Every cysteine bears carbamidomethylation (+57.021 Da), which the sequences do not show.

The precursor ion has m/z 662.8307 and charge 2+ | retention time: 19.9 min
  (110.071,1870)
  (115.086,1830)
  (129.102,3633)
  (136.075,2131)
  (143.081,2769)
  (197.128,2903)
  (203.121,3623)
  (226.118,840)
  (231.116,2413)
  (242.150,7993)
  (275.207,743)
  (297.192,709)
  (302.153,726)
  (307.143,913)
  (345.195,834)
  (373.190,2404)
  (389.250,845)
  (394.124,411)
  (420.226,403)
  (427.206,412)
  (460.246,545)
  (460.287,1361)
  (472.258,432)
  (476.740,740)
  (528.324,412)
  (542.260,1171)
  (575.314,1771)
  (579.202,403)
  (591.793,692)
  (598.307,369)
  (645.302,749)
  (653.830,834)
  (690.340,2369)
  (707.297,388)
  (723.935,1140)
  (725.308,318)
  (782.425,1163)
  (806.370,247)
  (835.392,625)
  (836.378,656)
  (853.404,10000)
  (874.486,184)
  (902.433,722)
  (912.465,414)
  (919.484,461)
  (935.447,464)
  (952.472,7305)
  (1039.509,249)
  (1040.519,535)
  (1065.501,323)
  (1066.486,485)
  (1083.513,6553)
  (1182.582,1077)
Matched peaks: 115.086 [a2] | 129.102 [y1-18] | 136.075 [Imm-Y] | 143.081 [b2] | 203.121 [int. VM-28] | 231.116 [int. VM] | 242.150 [b3] | 275.207 [y2] | 302.153 [int. AVM] | 345.195 [a4] | 373.190 [b4] | 389.250 [y3] | 394.124 [int. YDD] | 427.206 [y7^2] | 460.287 [y4] | 472.258 [b5] | 476.740 [y8^2] | 542.260 [y9^2] | 575.314 [y5] | 591.793 [y10^2] | 653.830 [prec-18^2] | 690.340 [y6] | 835.392 [y7-18] | 836.378 [y7-17] | 853.404 [y7] | 935.447 [y8-17] | 952.472 [y8] | 1065.501 [y9-18] | 1066.486 [y9-17] | 1083.513 [y9] | 1182.582 [y10]
Interpretation: AAVMVYDDANKK, confident
Mods: none
Calculated monoisotopic mass: 1323.6493 Da
Precursor mass error: -1.8 ppm
Matched intensity: 81%
Bonds covered: 9 of 11
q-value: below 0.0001
Measured neutral mass: 1323.647 Da

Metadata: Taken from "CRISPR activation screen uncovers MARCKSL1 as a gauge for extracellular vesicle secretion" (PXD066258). In terms of species, the sample is from Homo sapiens. The proteins were cleaved with trypsin. Acquired with HCD fragmentation.